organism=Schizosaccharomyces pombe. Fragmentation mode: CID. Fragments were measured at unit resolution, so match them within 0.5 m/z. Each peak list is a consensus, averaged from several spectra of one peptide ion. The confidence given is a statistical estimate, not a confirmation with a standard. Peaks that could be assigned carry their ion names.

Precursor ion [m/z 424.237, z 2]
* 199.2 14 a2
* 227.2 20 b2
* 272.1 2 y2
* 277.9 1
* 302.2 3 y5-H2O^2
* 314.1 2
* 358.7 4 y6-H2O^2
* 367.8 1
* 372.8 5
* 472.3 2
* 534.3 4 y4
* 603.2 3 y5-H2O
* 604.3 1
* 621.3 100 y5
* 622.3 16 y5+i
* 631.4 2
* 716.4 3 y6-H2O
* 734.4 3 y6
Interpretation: ILSDFPR [near certain]
PTMs: none | Chemical formula: C39H62N10O11 | Backbone bonds with an ion: 4 of 6 | Order not shown by the fragments: D4-F5, P6-R7